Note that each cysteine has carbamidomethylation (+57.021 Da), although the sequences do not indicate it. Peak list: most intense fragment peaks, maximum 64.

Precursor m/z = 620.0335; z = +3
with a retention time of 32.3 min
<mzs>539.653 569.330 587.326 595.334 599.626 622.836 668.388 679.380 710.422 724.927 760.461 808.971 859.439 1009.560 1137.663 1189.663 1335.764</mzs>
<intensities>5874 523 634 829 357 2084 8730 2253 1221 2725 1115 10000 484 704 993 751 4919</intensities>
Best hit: GAIPALPTKEAVHEALLK (probable)
Modifications: none | Calculated mass: 1857.0724 Da | Order not fixed by the main ion series: G1-I3, P7-T8, E10-V12, H13-K18
Ions assigned: y(6) at 710.422, y(9) at 1009.560, y(10) at 1137.663, y(10)²⁺ at 569.330, y(12) at 1335.764, y(12)²⁺ at 668.388, y(13)²⁺ at 724.927, y(14)²⁺ at 760.461, y(15)²⁺ at 808.971, y(15)³⁺ at 539.653

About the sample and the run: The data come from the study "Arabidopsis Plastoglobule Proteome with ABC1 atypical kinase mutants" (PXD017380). The biological source of the sample is Arabidopsis thaliana. The peptides come from proteins digested with trypsin. For these measurements the instrument was Q Exactive.